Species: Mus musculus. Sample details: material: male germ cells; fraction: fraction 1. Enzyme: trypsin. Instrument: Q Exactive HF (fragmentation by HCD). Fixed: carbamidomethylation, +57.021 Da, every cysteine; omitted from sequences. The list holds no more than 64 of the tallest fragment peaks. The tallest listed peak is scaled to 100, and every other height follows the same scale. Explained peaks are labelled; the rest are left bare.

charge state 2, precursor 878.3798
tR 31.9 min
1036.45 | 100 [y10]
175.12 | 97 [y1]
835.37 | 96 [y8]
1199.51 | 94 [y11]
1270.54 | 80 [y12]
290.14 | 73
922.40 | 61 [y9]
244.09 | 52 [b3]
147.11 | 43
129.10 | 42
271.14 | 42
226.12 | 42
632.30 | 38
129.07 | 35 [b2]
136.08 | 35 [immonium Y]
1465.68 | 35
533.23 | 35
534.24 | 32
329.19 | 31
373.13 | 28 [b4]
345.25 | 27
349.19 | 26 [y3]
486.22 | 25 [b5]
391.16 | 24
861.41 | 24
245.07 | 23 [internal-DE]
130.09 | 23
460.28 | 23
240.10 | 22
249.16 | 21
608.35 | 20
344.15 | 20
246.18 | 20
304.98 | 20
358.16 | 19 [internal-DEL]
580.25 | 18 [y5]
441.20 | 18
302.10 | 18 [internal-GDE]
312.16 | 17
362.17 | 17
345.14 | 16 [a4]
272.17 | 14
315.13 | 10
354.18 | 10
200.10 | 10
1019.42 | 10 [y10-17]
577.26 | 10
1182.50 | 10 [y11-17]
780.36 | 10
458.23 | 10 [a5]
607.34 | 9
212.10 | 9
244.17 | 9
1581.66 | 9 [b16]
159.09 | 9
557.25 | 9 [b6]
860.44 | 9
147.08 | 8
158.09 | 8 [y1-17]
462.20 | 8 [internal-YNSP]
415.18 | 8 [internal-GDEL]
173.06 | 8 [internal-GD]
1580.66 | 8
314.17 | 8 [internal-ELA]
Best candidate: AGDELAYNSPSACASSR
Conf.: firm
Alternatives: none
PTMs: only the fixed ones
Precursor error: -4.5 ppm
Bonds covered: 11 of 16
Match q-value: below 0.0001
From protein: CDK2-associated and cullin domain-containing protein 1 (Cacul1, Q8R0X2)
Protein positions: 358-374
Organism: Mus musculus
Order not shown by the fragments: A1-G2, P10-A12, C13-A14